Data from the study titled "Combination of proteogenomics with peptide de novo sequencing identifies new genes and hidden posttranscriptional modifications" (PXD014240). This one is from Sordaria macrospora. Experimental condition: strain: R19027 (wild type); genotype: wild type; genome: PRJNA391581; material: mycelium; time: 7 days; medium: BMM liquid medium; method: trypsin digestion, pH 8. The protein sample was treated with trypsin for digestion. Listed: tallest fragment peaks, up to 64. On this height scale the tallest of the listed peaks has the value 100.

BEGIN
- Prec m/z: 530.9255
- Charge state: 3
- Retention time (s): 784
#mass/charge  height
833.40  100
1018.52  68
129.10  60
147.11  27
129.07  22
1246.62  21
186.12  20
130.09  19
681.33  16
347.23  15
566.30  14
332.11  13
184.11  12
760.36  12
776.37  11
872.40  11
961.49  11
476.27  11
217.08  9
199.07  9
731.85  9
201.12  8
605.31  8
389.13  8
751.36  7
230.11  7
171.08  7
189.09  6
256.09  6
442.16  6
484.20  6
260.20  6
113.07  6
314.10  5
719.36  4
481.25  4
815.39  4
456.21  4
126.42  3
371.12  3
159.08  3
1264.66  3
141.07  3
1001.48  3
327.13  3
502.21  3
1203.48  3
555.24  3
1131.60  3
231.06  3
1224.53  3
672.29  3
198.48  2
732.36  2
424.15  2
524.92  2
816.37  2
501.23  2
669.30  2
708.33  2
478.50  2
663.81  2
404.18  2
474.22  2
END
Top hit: AGTDDLGKGGNEESLK (prob. 99%)
Chemical formula: C64H107N19O28 | Monoisotopic mass: 1589.7533 Da | Precursor error: +0.9 ppm | Backbone bonds with an ion: 15 of 15 | Source protein: Superoxide dismutase [Cu-Zn] (SMACR_05035, A0A8S9A5J0) | Measured neutral mass: 1589.755 Da
Fragment ions: b2 = 129.07 | y1-H2O = 129.10 | y1-NH3 = 130.09 | internal GT-H2O = 141.07 | y1 = 147.11 | internal GT = 159.08 | internal GK = 186.12 | internal TD-CO = 189.09 | internal TD-H2O = 199.07 | internal SL = 201.12 | internal TD = 217.08 | b3 = 230.11 | internal DD = 231.06 | y2 = 260.20 | internal TDD-H2O = 314.10 | b4-H2O = 327.13 | internal TDD = 332.11 | y3 = 347.23 | internal GTDD = 389.13 | b5-H2O = 442.16 | y4 = 476.27 | y9²⁺ = 481.25 | prec-H2O³⁺ = 524.92 | b6-H2O = 555.24 | y11²⁺ = 566.30 | y5 = 605.31 | y13²⁺ = 681.33 | y6 = 719.36 | y14²⁺ = 731.85 | y15-H2O²⁺ = 751.36 | y15²⁺ = 760.36 | y7 = 776.37 | b9 = 815.39 | y8-NH3 = 816.37 | y8 = 833.40 | b10 = 872.40 | y9 = 961.49 | y10-NH3 = 1001.48 | y10 = 1018.52 | y11 = 1131.60 | y12 = 1246.62